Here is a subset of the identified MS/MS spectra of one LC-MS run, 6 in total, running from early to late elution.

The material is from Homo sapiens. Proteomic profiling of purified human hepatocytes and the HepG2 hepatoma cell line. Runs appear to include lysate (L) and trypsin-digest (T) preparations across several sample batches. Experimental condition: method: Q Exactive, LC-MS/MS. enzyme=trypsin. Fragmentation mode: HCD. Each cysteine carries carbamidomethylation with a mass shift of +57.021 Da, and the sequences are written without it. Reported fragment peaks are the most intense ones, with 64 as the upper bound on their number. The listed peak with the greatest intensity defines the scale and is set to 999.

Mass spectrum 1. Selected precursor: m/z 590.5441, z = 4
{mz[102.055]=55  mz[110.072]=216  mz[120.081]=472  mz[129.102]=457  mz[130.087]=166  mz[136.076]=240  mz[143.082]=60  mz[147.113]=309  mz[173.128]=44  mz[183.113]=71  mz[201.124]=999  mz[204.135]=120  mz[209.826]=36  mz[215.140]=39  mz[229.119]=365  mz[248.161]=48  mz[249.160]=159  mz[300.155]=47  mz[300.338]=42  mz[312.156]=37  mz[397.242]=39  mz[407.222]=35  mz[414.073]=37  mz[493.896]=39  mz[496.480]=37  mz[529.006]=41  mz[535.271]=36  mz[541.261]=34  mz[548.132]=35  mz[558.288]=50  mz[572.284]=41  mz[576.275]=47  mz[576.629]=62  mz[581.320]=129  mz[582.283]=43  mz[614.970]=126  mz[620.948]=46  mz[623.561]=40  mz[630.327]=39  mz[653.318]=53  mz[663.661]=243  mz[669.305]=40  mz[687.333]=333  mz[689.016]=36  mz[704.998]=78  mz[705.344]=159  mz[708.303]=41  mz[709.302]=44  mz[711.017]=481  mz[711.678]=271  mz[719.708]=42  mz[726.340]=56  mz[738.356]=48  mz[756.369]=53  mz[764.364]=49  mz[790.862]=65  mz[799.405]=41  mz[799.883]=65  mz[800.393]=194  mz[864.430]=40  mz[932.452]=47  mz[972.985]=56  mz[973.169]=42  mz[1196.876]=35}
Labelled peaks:
147.113 → y(1)
630.327 → y(10)^2
756.369 → y(12)^2
799.883 → y(13)^2
663.661 → y(16)^3
687.333 → y(17)^3
711.017 → y(18)^3
229.119 → b(2)
300.155 → b(3)
738.356 → b(19)^3
129.102 → y(1)-18
130.087 → y(1)-17
201.124 → a(2)
143.082 → int(AA)
102.055 → E immonium
110.072 → H immonium
120.081 → F immonium
136.076 → Y immonium
Proposed sequence: DLAAFDKSHDQAVRTYQEHK (prob. 0.90)
Formula: C102H155N31O34; Intensity explained: 62%; Bond coverage: 7 of 19

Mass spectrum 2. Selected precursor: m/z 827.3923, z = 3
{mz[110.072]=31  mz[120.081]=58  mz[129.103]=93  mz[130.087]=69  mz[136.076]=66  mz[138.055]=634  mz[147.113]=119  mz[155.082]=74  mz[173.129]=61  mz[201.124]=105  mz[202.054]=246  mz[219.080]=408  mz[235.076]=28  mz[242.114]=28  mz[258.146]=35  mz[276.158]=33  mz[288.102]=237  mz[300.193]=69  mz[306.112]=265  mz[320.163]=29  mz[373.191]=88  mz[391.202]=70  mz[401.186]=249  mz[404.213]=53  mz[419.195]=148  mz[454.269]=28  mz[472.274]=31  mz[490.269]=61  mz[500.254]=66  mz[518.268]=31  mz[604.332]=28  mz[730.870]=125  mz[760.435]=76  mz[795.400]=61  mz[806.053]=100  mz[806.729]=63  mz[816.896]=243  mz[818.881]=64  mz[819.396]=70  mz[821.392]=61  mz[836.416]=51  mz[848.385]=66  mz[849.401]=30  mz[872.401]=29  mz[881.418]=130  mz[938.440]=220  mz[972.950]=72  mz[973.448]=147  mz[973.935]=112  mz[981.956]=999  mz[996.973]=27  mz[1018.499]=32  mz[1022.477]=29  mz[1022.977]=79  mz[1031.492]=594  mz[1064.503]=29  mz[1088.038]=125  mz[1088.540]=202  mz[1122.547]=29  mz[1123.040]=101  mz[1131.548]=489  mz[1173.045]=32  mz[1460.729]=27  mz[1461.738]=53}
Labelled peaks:
147.113 → y(1)
276.158 → y(2)
404.213 → y(3)
604.332 → y(5)
760.435 → y(6)
1460.729 → y(12)
730.870 → y(12)^2
816.896 → y(14)^2
881.418 → y(15)^2
938.440 → y(16)^2
981.956 → y(17)^2
1031.492 → y(18)^2
1088.038 → y(19)^2
1131.548 → y(20)^2
219.080 → b(2)
306.112 → b(3)
419.195 → b(4)
518.268 → b(5)
848.385 → b(8)
129.103 → y(1)-18
130.087 → y(1)-17
258.146 → y(2)-18
972.950 → y(17)-18^2
1022.477 → y(18)-18^2
1022.977 → y(18)-17^2
1122.547 → y(20)-18^2
1123.040 → y(20)-17^2
155.082 → b(2)-64
242.114 → b(3)-64
288.102 → b(3)-18
401.186 → b(4)-18
454.269 → b(5)-64
500.254 → b(5)-18
391.202 → a(4)
490.269 → a(5)
821.392 → precursor-18^3
173.129 → int(SL-28)
201.124 → int(SL)
235.076 → int(M[Oxidation]S)
300.193 → int(SLV)
973.448 → y(17)-18^2 iso1
1088.540 → y(19)^2 iso1
Proposed sequence: AM[Oxidation]SLVSNEGDSEQNEIRSLQEK (prob. 0.99)
Formula: C99H166N30O42S; Intensity explained: 76%; Bond coverage: 13 of 21

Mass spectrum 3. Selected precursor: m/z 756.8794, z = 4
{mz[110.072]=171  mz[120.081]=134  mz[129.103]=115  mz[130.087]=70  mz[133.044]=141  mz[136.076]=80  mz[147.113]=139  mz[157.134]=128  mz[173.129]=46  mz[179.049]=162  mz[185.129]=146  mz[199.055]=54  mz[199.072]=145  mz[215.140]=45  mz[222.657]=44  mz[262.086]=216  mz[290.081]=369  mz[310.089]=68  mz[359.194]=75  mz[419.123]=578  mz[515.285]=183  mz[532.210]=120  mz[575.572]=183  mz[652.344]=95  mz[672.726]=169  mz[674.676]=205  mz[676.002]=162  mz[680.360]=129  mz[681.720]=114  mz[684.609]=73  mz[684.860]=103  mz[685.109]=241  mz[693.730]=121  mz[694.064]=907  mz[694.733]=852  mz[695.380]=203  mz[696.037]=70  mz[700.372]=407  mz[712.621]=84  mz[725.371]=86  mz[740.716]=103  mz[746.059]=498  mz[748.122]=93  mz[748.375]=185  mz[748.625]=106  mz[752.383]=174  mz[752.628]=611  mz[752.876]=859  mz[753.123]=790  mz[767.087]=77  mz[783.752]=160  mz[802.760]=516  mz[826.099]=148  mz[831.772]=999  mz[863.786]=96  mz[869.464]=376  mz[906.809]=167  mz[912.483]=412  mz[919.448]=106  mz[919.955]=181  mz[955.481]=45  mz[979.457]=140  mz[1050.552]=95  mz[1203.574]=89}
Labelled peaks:
222.657 → y(3)^2
515.285 → y(13)^3
700.372 → y(18)^3
746.059 → y(19)^3
783.752 → y(20)^3
802.760 → y(21)^3
831.772 → y(22)^3
869.464 → y(23)^3
912.483 → y(24)^3
684.609 → y(24)^4
290.081 → b(2)
419.123 → b(3)
532.210 → b(4)
133.044 → a(1)
262.086 → a(2)
752.383 → precursor-18^4
752.628 → precursor-17^4
215.140 → int(LT)
110.072 → H immonium
684.860 → y(24)^4 iso1
685.109 → y(24)^4 iso2
752.876 → precursor-17^4 iso1
753.123 → precursor-17^4 iso2
Proposed sequence: CEELSGLHGQLQEARAENSQLTERIR (prob. 0.90)
Formula: C123H206N42O45S; Intensity explained: 56%; Bond coverage: 9 of 25

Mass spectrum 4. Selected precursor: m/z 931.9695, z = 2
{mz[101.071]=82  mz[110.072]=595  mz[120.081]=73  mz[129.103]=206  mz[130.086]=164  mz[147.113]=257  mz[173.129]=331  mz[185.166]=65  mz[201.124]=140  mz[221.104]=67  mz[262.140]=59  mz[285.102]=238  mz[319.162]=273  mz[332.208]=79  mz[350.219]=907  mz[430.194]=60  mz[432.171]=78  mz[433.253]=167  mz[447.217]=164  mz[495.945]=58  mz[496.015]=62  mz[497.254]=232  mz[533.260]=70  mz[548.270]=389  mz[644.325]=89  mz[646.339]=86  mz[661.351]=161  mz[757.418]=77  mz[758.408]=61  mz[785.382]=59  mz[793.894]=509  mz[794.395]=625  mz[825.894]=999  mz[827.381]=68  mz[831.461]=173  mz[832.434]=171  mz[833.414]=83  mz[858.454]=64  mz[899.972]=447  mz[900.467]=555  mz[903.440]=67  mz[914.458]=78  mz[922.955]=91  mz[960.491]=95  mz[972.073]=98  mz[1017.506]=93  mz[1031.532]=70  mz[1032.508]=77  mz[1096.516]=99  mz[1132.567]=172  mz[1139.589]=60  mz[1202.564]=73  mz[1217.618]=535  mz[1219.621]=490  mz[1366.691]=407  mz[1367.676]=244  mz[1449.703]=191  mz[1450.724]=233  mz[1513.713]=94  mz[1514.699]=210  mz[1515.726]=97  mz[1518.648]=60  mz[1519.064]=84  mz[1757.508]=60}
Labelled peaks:
147.113 → y(1)
262.140 → y(2)
319.162 → y(3)
447.217 → y(4)
548.270 → y(5)
661.351 → y(6)
831.461 → y(8)
960.491 → y(9)
1031.532 → y(10)
1132.567 → y(11)
1219.621 → y(12)
1366.691 → y(13)
1513.713 → y(14)
825.894 → y(15)^2
350.219 → b(3)
497.254 → b(4)
644.325 → b(5)
903.440 → b(8)
1202.564 → b(11)
129.103 → y(1)-18
130.086 → y(1)-17
430.194 → y(4)-17
757.418 → y(7)-17
793.894 → y(15)-64^2
332.208 → b(3)-18
433.253 → b(4)-64
185.166 → a(2)
899.972 → precursor-64^2
922.955 → precursor-18^2
285.102 → int(HM[Oxidation])
432.171 → int(HM[Oxidation]F)
101.071 → Q immonium
110.072 → H immonium
120.081 → F immonium
794.395 → y(15)-64^2 iso1
900.467 → precursor-64^2 iso1
Proposed sequence: VIHM[Oxidation]FSTAEGLLTQGDK (prob. 0.99)
Formula: C81H131N21O27S; Intensity explained: 72%; Bond coverage: 14 of 16

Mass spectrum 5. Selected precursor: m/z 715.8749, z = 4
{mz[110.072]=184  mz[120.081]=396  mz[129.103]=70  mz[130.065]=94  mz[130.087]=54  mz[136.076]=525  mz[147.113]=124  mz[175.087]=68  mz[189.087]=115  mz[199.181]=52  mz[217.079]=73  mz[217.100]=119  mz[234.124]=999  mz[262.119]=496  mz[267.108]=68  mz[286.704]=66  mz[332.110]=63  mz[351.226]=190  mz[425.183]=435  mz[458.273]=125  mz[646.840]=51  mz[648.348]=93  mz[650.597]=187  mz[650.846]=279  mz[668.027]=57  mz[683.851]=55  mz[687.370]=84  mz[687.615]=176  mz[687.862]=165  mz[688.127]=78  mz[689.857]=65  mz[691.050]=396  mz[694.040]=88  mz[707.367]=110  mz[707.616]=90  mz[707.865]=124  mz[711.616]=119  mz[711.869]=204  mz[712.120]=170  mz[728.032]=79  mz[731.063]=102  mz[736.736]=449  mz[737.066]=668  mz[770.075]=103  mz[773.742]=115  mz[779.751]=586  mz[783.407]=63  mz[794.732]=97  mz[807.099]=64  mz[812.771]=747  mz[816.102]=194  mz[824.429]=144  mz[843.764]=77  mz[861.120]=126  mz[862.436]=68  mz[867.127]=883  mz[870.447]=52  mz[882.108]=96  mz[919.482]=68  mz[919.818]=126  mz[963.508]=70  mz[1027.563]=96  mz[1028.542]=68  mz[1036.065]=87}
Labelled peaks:
147.113 → y(1)
286.704 → y(4)^2
351.226 → y(5)^2
458.273 → y(7)^2
1036.065 → y(17)^2
691.050 → y(17)^3
736.736 → y(18)^3
779.751 → y(19)^3
812.771 → y(20)^3
867.127 → y(21)^3
650.597 → y(21)^4
262.119 → b(2)
425.183 → b(3)
129.103 → y(1)-18
130.087 → y(1)-17
1027.563 → y(8)-17
234.124 → a(2)
711.616 → precursor-17^4
267.108 → int(EH)
110.072 → H immonium
120.081 → F immonium
136.076 → Y immonium
650.846 → y(21)^4 iso1
711.869 → precursor-17^4 iso1
712.120 → precursor-17^4 iso2
737.066 → y(18)^3 iso1
Proposed sequence: NFYVEHPEVARLTPYEVDELRRK (prob. 0.90)
Formula: C129H198N36O38; Intensity explained: 71%; Bond coverage: 9 of 22

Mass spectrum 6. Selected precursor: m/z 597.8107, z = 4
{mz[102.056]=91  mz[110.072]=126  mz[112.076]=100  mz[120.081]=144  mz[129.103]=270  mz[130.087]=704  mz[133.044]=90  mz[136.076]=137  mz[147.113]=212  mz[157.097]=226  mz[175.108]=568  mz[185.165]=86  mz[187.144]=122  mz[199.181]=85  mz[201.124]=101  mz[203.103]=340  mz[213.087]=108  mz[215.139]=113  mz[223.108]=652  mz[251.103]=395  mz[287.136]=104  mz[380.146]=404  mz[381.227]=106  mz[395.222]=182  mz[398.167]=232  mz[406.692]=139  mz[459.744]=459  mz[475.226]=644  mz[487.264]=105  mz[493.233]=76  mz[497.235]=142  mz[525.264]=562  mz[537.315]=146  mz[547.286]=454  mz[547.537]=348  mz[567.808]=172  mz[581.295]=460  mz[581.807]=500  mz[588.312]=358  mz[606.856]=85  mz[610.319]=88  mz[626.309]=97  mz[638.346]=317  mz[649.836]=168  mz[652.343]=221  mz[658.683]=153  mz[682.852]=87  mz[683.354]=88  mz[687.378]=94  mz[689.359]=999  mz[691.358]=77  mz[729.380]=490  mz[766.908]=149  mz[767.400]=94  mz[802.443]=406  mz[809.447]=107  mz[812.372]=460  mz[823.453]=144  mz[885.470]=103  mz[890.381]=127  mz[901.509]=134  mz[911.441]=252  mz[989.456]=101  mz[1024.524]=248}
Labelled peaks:
147.113 → y(1)
537.315 → y(4)
652.343 → y(5)
812.372 → y(6)
406.692 → y(6)^2
911.441 → y(7)
1024.524 → y(8)
658.683 → y(16)^3
729.380 → y(18)^3
547.286 → y(18)^4
203.103 → b(2)
626.309 → b(11)^2
682.852 → b(12)^2
129.103 → y(1)-18
130.087 → y(1)-17
487.264 → b(9)-18^2
175.108 → a(2)
102.056 → E immonium
110.072 → H immonium
133.044 → C(cam) immonium
136.076 → Y immonium
547.537 → y(18)^4 iso1
683.354 → b(12)^2 iso1
Proposed sequence: TTPDGRLLHEMILVCDAYRK (prob. 0.90)
Formula: C103H170N30O31S2; Intensity explained: 37%; Bond coverage: 9 of 19